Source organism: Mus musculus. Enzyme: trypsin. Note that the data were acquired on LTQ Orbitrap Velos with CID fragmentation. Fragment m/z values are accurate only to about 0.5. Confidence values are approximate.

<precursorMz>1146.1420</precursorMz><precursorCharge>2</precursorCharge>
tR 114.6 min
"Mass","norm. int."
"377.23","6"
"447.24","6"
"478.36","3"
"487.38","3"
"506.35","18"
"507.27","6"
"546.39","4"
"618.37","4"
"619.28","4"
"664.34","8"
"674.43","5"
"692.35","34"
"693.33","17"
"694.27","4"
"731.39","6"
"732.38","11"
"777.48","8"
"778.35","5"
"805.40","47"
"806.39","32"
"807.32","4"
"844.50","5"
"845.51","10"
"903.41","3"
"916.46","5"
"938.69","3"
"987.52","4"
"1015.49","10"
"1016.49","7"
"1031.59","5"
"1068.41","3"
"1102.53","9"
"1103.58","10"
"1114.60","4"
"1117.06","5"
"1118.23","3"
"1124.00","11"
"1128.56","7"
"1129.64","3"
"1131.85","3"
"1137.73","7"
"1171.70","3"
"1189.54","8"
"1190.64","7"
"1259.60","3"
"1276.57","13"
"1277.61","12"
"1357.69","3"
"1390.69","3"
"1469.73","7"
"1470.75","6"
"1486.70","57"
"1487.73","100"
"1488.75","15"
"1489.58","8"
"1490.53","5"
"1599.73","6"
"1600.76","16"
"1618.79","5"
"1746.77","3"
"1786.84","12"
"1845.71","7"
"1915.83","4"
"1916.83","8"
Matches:
* (tmt)-FEWLPISSWNQQVAK(tmt) 0.99
Modified residues: a TMT 6/10/11-plex tag on the N-terminus and a TMT 6/10/11-plex tag on K15
Monoisotopic mass: 2290.2516 Da
Cleavages seen: 10 of 14
Neutral mass: 2290.269 Da
Residues whose order the peaks leave open: P5-I6, S7-W9, N10-Q11
Assigned peaks:
  447.24 y2+
  546.39 y3+
  674.43 y4+
  916.46 y6+
  1276.57 y9+
  1486.70 y11+
  377.23 b1+
  506.35 b2+
  692.35 b3+
  805.40 b4+
  1015.49 b6+
  1915.83 b14+
  1259.60 y9-NH3+
  1469.73 y11-NH3+
  1357.69 b9-H2O+
  1600.76 b11-NH3+
  664.34 a3+
  777.48 a4+
  987.52 a6+
  1102.53 y7+ or b7+
  1189.54 y8+ or b8+
  507.27 b2+ isotope
  693.33 b3+ isotope
  806.39 b4+ isotope
  1016.49 b6+ isotope
  1277.61 y9+ isotope
  1470.75 y11-NH3+ isotope